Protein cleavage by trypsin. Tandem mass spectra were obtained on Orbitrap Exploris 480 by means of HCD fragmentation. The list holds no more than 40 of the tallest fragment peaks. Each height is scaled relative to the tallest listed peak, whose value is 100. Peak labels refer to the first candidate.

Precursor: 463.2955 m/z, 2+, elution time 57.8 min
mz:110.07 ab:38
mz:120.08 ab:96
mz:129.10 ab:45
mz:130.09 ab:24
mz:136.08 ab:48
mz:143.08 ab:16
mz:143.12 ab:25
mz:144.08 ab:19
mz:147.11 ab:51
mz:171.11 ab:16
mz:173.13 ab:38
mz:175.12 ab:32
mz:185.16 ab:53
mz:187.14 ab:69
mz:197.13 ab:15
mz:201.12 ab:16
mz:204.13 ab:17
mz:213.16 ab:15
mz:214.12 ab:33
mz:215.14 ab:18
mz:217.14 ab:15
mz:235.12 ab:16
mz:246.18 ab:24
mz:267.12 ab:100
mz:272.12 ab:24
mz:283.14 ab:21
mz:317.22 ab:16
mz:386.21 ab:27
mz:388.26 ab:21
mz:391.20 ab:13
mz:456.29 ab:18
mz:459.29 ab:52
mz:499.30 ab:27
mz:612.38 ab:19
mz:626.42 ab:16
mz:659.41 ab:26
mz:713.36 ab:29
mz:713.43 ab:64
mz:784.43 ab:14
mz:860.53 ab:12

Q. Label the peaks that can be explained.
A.
ion	m/z
y1	175.12
a2	185.16
b2	213.16
y3	386.21
y4	499.30
y5	612.38
y6	713.43

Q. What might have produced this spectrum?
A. VLTLLPNR [99%]